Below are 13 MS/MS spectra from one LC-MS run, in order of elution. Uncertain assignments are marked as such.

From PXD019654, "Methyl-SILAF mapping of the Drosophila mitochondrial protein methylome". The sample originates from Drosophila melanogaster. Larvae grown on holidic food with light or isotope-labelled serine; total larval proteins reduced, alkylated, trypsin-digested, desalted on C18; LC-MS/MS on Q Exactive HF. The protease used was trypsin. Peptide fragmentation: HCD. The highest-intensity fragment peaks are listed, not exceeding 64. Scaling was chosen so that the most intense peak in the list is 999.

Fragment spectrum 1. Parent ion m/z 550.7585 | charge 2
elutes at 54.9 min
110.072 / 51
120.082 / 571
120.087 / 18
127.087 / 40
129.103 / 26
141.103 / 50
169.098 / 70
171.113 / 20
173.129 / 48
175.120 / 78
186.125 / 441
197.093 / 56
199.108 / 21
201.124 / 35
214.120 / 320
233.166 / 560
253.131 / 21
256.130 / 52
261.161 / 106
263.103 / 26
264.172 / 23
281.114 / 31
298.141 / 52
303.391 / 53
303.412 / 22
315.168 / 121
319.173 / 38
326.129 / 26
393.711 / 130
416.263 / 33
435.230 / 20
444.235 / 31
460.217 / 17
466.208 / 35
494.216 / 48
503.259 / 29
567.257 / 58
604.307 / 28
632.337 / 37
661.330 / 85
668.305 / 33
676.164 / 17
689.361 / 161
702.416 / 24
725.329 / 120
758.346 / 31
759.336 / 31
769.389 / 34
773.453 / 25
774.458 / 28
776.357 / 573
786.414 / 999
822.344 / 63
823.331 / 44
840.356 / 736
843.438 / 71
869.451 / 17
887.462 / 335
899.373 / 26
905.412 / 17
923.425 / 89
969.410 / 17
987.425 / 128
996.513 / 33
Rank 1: IFN[+0.9840]GTTM[+15.9949]SGR 0.99
Molecular formula: C45H73N13O17S
Error: +5.1 ppm
Protein: Neb-cGP, isoform A (Neb-cGP, Q9W2U8)
Organism: Drosophila melanogaster
Precursor neutral mass: 1099.502 Da
Residues whose order the peaks leave open: S8-G9
Peaks accounted for:
* 840.356 = y8
* 776.357 = y8-64
* 120.082 = immonium F
* 233.166 = a2
* 987.425 = y9
* 725.329 = y7
* 261.161 = b2
* 923.425 = y9-64
* 661.330 = y7-64
* 175.120 = y1
* 822.344 = y8-18
* 567.257 = y5
* 494.216 = y9^2+
* 823.331 = y8-17
* 319.173 = y3
* 466.208 = y4
* 668.305 = y6
* 503.259 = y5-64
* 604.307 = y6-64
* 969.410 = y9-18

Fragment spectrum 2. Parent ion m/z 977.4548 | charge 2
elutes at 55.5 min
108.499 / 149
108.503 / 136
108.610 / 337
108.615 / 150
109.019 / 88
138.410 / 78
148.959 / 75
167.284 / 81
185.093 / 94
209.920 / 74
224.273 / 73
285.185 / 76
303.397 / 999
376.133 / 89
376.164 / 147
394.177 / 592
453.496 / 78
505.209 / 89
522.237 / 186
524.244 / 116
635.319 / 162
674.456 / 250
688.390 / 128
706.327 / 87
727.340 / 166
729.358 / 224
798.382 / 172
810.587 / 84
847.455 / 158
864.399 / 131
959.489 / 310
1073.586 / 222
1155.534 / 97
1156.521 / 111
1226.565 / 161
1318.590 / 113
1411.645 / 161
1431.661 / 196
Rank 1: TTTTHGQHYQYLQC[+57.0215]SK as its M+1 isotope 0.90
Molecular formula: C83H125N25O28S
Protein: SD01848p (CPT2, Q8MQY1)
Organism: Drosophila melanogaster
Precursor neutral mass: 1952.895 Da (M+1 peak)
Residues whose order the peaks leave open: T1-H5, G6-Q7, Y9-Q10, C14-K16
Peaks accounted for:
* 394.177 = y3
* 1431.661 = b12
* 522.237 = y4
* 798.382 = y6
* 727.340 = b7
* 635.319 = y5
* 1411.645 = y11
* 1226.565 = y9
* 376.164 = y3-18
* 864.399 = b8
* 524.244 = b5-18
* 1318.590 = b11
* 1155.534 = b10
* 185.093 = b2-18
* 376.133 = QC[+57.0215]S internal
* 505.209 = y4-17
* 706.327 = y11^2+

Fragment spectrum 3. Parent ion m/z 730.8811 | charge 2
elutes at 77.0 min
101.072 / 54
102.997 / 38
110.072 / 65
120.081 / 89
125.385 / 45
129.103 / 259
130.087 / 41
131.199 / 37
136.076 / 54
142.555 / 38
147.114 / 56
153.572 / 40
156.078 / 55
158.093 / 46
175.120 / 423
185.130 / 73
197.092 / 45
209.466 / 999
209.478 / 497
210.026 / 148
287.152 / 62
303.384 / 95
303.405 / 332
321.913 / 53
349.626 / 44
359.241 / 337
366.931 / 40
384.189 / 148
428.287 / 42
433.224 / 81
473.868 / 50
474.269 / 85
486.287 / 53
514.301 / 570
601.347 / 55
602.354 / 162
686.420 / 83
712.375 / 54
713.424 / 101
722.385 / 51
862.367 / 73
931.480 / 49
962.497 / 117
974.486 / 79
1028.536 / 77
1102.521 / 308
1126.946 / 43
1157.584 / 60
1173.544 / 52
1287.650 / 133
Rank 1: FREPTNEIN[+0.9840]ALR 0.98
Molecular formula: C63H101N19O21
Error: +3.9 ppm
Protein: Cytochrome c oxidase subunit 4 (COX4, Q9VIQ8)
Organism: Drosophila melanogaster
Precursor neutral mass: 1459.748 Da
Residues whose order the peaks leave open: F1-R2, T5-I8, A10-L11
Peaks accounted for:
* 175.120 = y1
* 359.241 = y3
* 1102.521 = b9
* 120.081 = immonium F
* 474.269 = y4
* 433.224 = b3
* 1028.536 = y9
* 287.152 = b2-17
* 1157.584 = y10
* 931.480 = y8
* 158.093 = y1-17

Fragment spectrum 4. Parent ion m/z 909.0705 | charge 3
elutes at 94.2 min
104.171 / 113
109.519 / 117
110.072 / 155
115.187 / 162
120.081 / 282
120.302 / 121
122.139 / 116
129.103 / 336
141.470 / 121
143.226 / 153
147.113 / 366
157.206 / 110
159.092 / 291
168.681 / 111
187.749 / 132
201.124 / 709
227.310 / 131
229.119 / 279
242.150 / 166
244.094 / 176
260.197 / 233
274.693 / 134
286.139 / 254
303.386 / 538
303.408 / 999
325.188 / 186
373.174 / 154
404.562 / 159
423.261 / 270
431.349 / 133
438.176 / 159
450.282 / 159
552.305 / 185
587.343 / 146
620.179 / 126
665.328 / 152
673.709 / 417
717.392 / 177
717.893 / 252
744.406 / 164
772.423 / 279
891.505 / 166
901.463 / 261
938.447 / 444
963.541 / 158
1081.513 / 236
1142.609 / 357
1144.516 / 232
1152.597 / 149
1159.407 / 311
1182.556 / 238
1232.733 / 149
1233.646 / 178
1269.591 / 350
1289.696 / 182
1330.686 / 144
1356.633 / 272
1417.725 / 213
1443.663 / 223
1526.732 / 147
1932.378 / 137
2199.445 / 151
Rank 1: DQGHC[+57.0215]GSC[+57.0215]WAFSSTGALEGQHFRK as its M+2 isotope 0.90
Molecular formula: C115H167N37O37S2
Precursor neutral mass: 2724.190 Da (M+2 peak)
Residues whose order the peaks leave open: D1-Q2, G3-H4, C5-A10, S13-T14, G15-L17, G19-Q20, F22-R23
Peaks accounted for:
* 147.113 = y1
* 1142.609 = y10
* 129.103 = y1-18
* 1159.407 = b10
* 159.092 = immonium W
* 120.081 = immonium F
* 772.423 = y6
* 901.463 = y7
* 1417.725 = y13
* 244.094 = b2
* 242.150 = GAL internal
* 438.176 = b4
* 450.282 = y3
* 110.072 = immonium H
* 587.343 = y4
* 1330.686 = y12

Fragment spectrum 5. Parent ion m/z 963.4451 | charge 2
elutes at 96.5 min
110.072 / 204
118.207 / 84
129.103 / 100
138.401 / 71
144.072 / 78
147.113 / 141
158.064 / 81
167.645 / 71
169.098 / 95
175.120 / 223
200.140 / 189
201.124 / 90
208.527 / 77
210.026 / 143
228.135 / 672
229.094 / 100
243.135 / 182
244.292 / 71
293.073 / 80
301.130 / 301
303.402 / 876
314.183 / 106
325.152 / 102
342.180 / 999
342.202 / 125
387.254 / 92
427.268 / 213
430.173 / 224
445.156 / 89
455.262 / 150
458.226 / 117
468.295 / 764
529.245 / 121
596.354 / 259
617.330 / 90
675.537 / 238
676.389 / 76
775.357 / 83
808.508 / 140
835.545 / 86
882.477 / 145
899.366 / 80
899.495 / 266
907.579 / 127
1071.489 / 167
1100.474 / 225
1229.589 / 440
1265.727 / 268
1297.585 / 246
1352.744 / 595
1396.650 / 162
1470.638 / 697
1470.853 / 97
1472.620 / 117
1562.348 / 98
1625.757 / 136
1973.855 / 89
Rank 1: LNNIPASDGIEC[+57.0215]EMYAK as its M+1 isotope 0.80; else none of these 0.20
Precursor neutral mass: 1924.876 Da (M+1 peak)
Peaks accounted for:
* 342.180 = b3
* 1470.638 = y13
* 228.135 = b2
* 1100.474 = y9
* 427.268 = a4
* 200.140 = a2
* 455.262 = b4
* 147.113 = y1
* 314.183 = a3
* 325.152 = b3-17
* 129.103 = y1-18
* 201.124 = y2-17

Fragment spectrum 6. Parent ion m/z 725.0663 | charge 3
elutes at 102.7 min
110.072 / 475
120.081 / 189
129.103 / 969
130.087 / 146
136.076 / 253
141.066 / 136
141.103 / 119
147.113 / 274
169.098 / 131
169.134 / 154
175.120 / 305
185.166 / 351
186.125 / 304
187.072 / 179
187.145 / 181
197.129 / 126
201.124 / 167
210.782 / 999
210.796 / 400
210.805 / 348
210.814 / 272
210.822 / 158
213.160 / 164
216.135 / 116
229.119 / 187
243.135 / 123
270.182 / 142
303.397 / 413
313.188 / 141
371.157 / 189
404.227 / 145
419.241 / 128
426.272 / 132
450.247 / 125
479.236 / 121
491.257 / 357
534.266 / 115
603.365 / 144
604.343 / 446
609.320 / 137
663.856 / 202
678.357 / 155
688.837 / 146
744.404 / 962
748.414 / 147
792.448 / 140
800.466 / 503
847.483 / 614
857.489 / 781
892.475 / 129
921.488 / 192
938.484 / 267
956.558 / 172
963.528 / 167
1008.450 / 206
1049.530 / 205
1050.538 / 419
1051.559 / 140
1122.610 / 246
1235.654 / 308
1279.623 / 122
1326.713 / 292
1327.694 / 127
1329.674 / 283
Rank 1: [+27.9949]-LKVNAGHVPGTDVGPVISAASR 0.35; else none of these 0.65
Precursor neutral mass: 2172.177 Da
Peaks accounted for:
* 857.489 = y9
* 847.483 = b8
* 800.466 = y8
* 110.072 = immonium H
* 604.343 = y6
* 491.257 = y5
* 175.120 = y1
* 1326.713 = y14
* 663.856 = y14^2+
* 371.157 = PGTD internal
* 956.558 = y10
* 678.357 = b14-18^2+
* 748.414 = b7
* 404.227 = y4
* 270.182 = b2
* 609.320 = b12^2+

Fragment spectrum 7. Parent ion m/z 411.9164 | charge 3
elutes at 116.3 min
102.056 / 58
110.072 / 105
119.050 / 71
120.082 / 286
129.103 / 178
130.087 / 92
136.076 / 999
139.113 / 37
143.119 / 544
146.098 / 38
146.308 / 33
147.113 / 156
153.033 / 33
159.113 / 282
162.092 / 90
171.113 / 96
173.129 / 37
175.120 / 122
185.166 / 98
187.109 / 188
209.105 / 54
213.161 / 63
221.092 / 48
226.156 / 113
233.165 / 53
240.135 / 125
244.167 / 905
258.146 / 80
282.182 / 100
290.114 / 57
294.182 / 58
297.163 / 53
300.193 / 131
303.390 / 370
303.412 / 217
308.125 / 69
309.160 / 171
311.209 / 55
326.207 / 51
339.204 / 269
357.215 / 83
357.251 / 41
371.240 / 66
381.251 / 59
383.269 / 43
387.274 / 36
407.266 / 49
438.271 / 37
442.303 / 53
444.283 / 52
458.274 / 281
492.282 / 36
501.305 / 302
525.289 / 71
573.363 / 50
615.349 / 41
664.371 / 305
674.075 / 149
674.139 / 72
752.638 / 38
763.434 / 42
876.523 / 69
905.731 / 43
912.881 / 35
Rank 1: GLSVLVYGSIPK as its M+1 isotope 0.99
Molecular formula: C58H97N13O16
Protein: Citrate transport protein (sea, Q7KSQ0)
Organism: Drosophila melanogaster
Precursor neutral mass: 1232.727 Da (M+1 peak)
Residues whose order the peaks leave open: G1-L2
Peaks accounted for:
* 136.076 = immonium Y
* 244.167 = y2
* 143.119 = a2
* 664.371 = y6
* 501.305 = y5
* 159.113 = SV-28 internal
* 339.204 = b4-18
* 187.109 = SV internal
* 129.103 = y1-18
* 147.113 = y1
* 300.193 = LSV internal
* 240.135 = b3-18
* 226.156 = y2-18
* 282.182 = LSV-18 internal
* 185.166 = VL-28 internal
* 171.113 = b2
* 130.087 = y1-17
* 357.215 = b4
* 258.146 = b3
* 308.125 = YGS internal
* 876.523 = y8
* 213.161 = VL internal
* 290.114 = YGS-18 internal
* 444.283 = y4
* 221.092 = YG internal
* 763.434 = y7
* 357.251 = y3

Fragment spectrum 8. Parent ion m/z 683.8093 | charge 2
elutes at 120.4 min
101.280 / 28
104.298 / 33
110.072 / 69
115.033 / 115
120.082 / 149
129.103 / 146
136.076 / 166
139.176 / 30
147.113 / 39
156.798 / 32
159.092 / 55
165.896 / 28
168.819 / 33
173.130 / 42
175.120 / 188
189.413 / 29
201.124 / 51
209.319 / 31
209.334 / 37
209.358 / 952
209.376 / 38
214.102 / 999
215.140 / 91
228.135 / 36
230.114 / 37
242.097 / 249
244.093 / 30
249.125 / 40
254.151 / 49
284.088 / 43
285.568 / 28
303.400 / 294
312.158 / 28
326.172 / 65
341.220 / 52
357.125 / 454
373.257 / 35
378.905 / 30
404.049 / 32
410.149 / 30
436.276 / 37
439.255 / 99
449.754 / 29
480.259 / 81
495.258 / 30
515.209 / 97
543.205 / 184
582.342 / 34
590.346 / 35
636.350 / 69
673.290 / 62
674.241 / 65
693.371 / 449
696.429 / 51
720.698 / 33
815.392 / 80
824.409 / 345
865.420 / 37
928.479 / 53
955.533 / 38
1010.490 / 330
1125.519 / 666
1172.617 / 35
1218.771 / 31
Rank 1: unassigned
Precursor neutral mass: 1365.604 Da

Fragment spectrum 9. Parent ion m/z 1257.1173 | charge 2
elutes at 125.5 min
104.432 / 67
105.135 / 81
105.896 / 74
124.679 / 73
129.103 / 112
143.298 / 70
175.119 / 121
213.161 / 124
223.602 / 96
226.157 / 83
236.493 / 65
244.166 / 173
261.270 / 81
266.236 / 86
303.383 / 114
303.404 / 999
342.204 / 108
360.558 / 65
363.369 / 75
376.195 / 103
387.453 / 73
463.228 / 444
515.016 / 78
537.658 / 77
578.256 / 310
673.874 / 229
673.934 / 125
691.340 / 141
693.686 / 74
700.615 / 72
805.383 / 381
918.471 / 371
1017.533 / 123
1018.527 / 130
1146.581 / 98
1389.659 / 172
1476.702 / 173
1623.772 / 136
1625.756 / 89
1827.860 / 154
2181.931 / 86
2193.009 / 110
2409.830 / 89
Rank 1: VLENTQGFFSDQEVLNLDSSNR as its M+1 isotope 0.85; else none of these 0.15
Molecular formula: C107H166N30O40
Protein: V-type proton ATPase subunit a (Vha100-2, Q9VE75)
Organism: Drosophila melanogaster
Precursor neutral mass: 2512.220 Da (M+1 peak)
Residues whose order the peaks leave open: V1-L2, N4-Q6, G7-F8, D11-Q12, S20-N21
Peaks accounted for:
* 463.228 = y4
* 805.383 = y7
* 918.471 = y8
* 578.256 = y5
* 1476.702 = y13
* 1389.659 = y12
* 1827.860 = y16
* 691.340 = y6
* 1623.772 = y14
* 213.161 = b2
* 1017.533 = y9
* 175.119 = y1
* 342.204 = b3
* 376.195 = y3
* 1146.581 = y10

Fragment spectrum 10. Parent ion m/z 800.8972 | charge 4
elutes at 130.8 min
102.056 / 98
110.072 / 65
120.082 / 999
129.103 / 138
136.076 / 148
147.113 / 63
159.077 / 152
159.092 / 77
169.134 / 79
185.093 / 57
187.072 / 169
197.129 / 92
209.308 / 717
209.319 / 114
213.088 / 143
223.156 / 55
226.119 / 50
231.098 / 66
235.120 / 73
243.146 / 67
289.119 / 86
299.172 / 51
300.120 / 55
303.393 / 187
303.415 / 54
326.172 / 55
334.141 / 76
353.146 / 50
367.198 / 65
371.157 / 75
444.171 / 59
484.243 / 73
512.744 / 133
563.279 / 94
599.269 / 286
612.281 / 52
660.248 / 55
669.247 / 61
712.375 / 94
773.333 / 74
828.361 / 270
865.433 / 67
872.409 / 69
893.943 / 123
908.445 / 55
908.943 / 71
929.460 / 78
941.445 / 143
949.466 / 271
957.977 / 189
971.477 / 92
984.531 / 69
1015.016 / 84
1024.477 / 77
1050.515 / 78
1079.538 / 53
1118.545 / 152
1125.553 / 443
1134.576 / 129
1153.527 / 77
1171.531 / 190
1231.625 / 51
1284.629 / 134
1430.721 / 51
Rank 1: HITEMSELTEIGAGPMAAQIFGNAGKEHMK as its M+2 isotope 0.90
Molecular formula: C137H220N38O44S3
Protein: propanoyl-CoA C-acyltransferase (Dmel\CG17597, Q9VJ44)
Organism: Drosophila melanogaster
Precursor neutral mass: 3199.560 Da (M+2 peak)
Residues whose order the peaks leave open: H1-M5, S6-E7, T9-E10, P15-A17, A18-Q19, G22-M29
Peaks accounted for:
* 120.082 = immonium F
* 949.466 = y19-17^2+
* 828.361 = b7
* 1171.531 = b10
* 957.977 = y19^2+
* 1118.545 = y10
* 941.445 = b8
* 213.088 = TE-18 internal
* 129.103 = y1-18
* 1284.629 = b11
* 512.744 = b9-18^2+
* 893.943 = y17^2+
* 102.056 = immonium E
* 971.477 = y9
* 929.460 = y18^2+
* 1153.527 = b10-18
* 1024.477 = b9-18
* 865.433 = y16^2+
* 231.098 = TE internal
* 110.072 = immonium H
* 147.113 = y1
* 223.156 = a2
* 612.281 = b5
* 1430.721 = y13
* 1231.625 = y11
* 299.172 = IGAG internal
* 226.119 = AGP internal

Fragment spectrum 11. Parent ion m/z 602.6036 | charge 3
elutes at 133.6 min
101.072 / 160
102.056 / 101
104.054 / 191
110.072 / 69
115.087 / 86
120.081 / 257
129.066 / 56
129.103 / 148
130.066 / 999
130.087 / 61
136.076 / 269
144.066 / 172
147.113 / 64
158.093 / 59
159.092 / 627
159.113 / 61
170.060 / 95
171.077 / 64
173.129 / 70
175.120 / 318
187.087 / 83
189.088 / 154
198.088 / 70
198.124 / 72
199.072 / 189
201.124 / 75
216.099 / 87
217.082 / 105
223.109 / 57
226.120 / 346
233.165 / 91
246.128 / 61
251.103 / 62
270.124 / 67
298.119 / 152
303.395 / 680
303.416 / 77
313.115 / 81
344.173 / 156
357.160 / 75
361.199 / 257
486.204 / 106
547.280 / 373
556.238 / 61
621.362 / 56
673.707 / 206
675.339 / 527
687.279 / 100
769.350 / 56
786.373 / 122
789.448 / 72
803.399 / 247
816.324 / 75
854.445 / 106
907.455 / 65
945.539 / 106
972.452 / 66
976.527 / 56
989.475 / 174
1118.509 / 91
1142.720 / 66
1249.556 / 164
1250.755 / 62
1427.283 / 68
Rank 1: DTNPQMEWQQWWR as its M+1 isotope 0.99
Molecular formula: C81H109N23O23S
Protein: Rhythmically expressed gene 2 protein (Reg-2, Q94915)
Organism: Drosophila melanogaster
Precursor neutral mass: 1804.789 Da (M+1 peak)
Residues whose order the peaks leave open: D1-T2, N3-Q5
Peaks accounted for:
* 159.092 = immonium W
* 675.339 = y4
* 547.280 = y3
* 226.120 = PQ internal
* 175.120 = y1
* 361.199 = y2
* 803.399 = y5
* 104.054 = immonium M
* 199.072 = b2-18
* 989.475 = y6
* 1249.556 = y8
* 101.072 = immonium Q
* 344.173 = y2-17
* 189.088 = a2
* 786.373 = y5-17
* 486.204 = PQME internal
* 217.082 = b2
* 102.056 = immonium E
* 687.279 = b6
* 216.099 = TN internal
* 313.115 = b3-18
* 357.160 = PQM internal
* 816.324 = b7
* 198.124 = PQ-28 internal
* 198.088 = TN-18 internal
* 972.452 = y6-17
* 556.238 = b5
* 158.093 = y1-17

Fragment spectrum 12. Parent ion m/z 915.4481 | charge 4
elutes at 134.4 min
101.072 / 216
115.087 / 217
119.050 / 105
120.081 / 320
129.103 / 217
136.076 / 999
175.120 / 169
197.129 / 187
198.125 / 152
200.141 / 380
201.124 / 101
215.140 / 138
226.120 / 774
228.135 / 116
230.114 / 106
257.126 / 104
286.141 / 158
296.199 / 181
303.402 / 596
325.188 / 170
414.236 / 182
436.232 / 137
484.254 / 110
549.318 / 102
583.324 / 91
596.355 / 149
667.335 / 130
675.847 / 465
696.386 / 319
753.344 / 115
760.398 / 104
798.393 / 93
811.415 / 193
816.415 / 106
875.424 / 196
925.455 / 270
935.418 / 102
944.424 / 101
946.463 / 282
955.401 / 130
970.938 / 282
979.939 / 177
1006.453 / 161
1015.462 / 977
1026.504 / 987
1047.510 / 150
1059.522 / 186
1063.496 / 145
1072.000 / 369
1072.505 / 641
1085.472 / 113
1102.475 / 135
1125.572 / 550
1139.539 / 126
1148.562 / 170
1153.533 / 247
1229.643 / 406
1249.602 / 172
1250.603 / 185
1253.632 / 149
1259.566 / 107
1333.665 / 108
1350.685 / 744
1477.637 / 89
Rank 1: ELQESHTC[+57.0215]VTNRDVMSAALYPQVTNDFLNFR as its M+3 isotope 0.90
Molecular formula: C157H243N45O52S2
Precursor neutral mass: 3657.763 Da (M+3 peak)
Residues whose order the peaks leave open: E1-S16, N29-F30
Peaks accounted for:
* 136.076 = immonium Y
* 1026.504 = y8
* 1015.462 = b18^2+
* 226.120 = PQ internal
* 1350.685 = y11
* 1072.505 = b19^2+ isotope
* 1125.572 = y9
* 675.847 = y11^2+
* 200.141 = QV-28 internal
* 1072.000 = b19^2+
* 120.081 = immonium F
* 696.386 = y5
* 970.938 = b17-18^2+
* 925.455 = y7
* 1153.533 = b20^2+
* 101.072 = immonium Q
* 811.415 = y6
* 979.939 = b17^2+
* 325.188 = PQV internal
* 175.120 = y1
* 1006.453 = b18-18^2+
* 198.125 = PQ-28 internal
* 1253.632 = y10
* 1063.496 = b19-17^2+
* 215.140 = a2
* 436.232 = y3
* 667.335 = y11-17^2+
* 228.135 = QV internal
* 1333.665 = y11-17
* 230.114 = SAA internal
* 549.318 = y4
* 935.418 = b16-18^2+
* 201.124 = VT internal
* 944.424 = b16^2+

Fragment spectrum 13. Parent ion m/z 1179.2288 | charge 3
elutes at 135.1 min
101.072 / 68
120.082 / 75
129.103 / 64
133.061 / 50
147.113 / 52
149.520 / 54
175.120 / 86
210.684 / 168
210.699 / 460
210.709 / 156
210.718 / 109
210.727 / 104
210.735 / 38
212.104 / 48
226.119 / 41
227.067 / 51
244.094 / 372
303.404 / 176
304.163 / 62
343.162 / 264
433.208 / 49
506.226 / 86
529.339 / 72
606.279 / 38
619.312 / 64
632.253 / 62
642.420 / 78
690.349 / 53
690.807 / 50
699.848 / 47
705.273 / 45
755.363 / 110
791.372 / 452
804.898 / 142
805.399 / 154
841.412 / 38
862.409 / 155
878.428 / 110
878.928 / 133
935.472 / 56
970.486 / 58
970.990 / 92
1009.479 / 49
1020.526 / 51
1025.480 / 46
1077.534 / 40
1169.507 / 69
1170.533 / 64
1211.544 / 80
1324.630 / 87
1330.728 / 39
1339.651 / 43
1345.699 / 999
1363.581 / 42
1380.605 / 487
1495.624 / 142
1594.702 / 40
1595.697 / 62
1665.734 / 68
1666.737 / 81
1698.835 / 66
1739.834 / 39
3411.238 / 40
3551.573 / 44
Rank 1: KWTHAGADSAADLGQVFIAVDPNC[+57.0215]FAPNFEER as its M+2 isotope 0.98
Molecular formula: C157H229N43O49S
Precursor neutral mass: 3534.665 Da (M+2 peak)
Residues whose order the peaks leave open: K1-A10, A11-D12, G14-Q15, P22-N23, P27-F29
Peaks accounted for:
* 1380.605 = y11
* 791.372 = y6
* 244.094 = GAD internal
* 862.409 = y7
* 805.399 = b16^2+ isotope
* 1495.624 = y12
* 804.898 = b16^2+
* 878.928 = b17^2+ isotope
* 755.363 = b15^2+
* 878.428 = b17^2+
* 970.990 = b19^2+ isotope
* 1324.630 = b13
* 175.120 = y1
* 1666.737 = y14 isotope
* 1211.544 = b12
* 120.082 = immonium F
* 1169.507 = y9
* 101.072 = immonium Q
* 1665.734 = y14
* 304.163 = y2
* 1595.697 = y13 isotope
* 970.486 = b19^2+
* 690.807 = y11^2+
* 1009.479 = y8
* 433.208 = y3
* 1025.480 = b10
* 1363.581 = y11-17
* 1077.534 = b21^2+
* 1594.702 = y13
* 606.279 = b12^2+